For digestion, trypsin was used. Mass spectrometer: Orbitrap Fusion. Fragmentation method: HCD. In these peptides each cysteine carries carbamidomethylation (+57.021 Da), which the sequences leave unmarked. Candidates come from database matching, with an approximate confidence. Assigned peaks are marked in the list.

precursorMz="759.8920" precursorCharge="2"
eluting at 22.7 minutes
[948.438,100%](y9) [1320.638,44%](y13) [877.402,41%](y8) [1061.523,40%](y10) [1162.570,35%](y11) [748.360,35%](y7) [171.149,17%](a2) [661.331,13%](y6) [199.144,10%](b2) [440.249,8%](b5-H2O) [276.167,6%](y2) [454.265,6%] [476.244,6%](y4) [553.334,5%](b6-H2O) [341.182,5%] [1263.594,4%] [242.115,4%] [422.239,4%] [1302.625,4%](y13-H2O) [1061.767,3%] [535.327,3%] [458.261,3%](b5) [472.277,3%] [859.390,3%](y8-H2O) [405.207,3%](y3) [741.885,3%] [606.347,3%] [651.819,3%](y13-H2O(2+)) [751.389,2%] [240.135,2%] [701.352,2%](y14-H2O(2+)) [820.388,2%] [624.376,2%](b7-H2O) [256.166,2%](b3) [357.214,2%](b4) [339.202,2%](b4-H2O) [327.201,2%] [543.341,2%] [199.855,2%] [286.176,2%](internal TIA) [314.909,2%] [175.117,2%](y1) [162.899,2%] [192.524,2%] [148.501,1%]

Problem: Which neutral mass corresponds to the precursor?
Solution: Taking the proton mass 1.00728 off the m/z and then multiplying by 2 gives 1517.769 Da.

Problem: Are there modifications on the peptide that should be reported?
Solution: Yes. Modification entry: deamidation on Q8.

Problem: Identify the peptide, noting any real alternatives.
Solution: VVGTTIAQ[Deamidated]SGQAETR
ID confidence: 0.99